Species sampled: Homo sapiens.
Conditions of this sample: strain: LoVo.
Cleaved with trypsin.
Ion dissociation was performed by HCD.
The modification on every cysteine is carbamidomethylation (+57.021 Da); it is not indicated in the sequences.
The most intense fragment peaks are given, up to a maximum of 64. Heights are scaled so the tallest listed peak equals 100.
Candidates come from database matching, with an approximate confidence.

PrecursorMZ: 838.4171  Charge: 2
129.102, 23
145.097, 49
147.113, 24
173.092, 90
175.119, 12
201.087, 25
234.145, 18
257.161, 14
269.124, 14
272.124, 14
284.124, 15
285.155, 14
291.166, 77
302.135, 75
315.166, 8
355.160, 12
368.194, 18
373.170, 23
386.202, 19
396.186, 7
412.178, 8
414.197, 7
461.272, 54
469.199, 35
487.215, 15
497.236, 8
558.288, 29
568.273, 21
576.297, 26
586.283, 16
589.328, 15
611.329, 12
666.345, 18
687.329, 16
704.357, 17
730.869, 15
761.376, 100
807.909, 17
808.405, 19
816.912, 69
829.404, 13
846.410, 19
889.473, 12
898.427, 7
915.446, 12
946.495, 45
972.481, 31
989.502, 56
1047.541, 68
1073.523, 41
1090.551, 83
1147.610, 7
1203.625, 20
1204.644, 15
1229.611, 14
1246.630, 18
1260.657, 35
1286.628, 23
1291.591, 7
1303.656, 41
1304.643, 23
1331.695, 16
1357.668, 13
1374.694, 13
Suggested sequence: TAEAGGVTGK[Carbamyl]GQDGIGSK [99%]
Modifications: carbamylation on K10; Monoisotopic mass: 1674.8173 Da; Intensity explained: 69%; Bond coverage: 14 of 17; Observed mass: 1674.820 Da; Residues whose order the peaks leave open: T1-A2, G9-K10, G14-I15
Matched peaks:
* 147.113 = y1+
* 234.145 = y2+
* 291.166 = y3+
* 461.272 = y5+
* 576.297 = y6+
* 704.357 = y7+
* 761.376 = y8+
* 989.502 = y10+
* 1090.551 = y11+
* 1246.630 = y13+
* 1303.656 = y14+
* 1374.694 = y15+
* 173.092 = b2+
* 302.135 = b3+
* 373.170 = b4+
* 487.215 = b6+
* 586.283 = b7+
* 687.329 = b8+
* 915.446 = b10+
* 972.481 = b11+
* 129.102 = y1-H2O+
* 558.288 = y6-H2O+
* 1073.523 = y11-NH3+
* 1229.611 = y13-NH3+
* 1286.628 = y14-NH3+
* 1357.668 = y15-NH3+
* 284.124 = b3-H2O+
* 355.160 = b4-H2O+
* 412.178 = b5-H2O+
* 469.199 = b6-H2O+
* 568.273 = b7-H2O+
* 898.427 = b10-NH3+
* 145.097 = a2+
* 829.404 = parent-H2O++
* 201.087 = AE internal
* 272.124 = AEA internal
* 285.155 = AGGV internal
* 315.166 = GGVT internal
* 414.197 = QDGI internal